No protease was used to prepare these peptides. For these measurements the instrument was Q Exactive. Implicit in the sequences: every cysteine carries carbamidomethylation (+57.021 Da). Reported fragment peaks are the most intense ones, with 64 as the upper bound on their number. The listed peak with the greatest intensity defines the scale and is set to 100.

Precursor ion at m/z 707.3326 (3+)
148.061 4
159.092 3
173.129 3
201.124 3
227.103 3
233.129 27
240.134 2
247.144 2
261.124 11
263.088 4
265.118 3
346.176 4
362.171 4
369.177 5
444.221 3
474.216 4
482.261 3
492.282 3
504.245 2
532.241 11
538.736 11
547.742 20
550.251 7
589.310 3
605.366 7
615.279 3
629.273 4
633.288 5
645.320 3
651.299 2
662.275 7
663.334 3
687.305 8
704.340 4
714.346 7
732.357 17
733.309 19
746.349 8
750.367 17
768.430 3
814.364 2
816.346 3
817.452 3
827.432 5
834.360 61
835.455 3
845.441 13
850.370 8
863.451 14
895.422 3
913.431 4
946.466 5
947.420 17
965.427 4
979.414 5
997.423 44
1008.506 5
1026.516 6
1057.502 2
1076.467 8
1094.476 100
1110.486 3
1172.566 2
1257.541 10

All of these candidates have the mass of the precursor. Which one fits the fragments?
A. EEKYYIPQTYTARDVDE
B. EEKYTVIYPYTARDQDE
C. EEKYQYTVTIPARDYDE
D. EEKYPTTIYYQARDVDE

Answer: B (EEKYTVIYPYTARDQDE). The number of matched b and y ions is 5 for A, 15 for B, 3 for C and 4 for D.

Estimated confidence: 0.99
Assignments: 148.061 (y1), 173.129 (internal-TV-CO), 201.124 (internal-TV), 233.129 (internal-YP-CO), 261.124 (internal-YP), 263.088 (y2), 265.118 (internal-YT), 362.171 (internal-PYT), 369.177 (b3-H2O), 444.221 (internal-TARD), 492.282 (internal-KYTV), 532.241 (b4-H2O), 538.736 (y9-H2O^2+), 547.742 (y9^2+), 550.251 (b4), 589.310 (internal-PYTAR), 629.273 (y10^2+), 633.288 (b5-H2O), 651.299 (b5), 662.275 (y5), 704.340 (internal-PYTARD), 732.357 (b6-H2O), 733.309 (y6), 750.367 (b6), 816.346 (y7-H2O), 834.360 (y7), 835.455 (a7), 845.441 (b7-H2O), 863.451 (b7), 979.414 (y8-H2O), 997.423 (y8), 1008.506 (b8-H2O), 1026.516 (b8), 1076.467 (y9-H2O), 1094.476 (y9), 1257.541 (y10)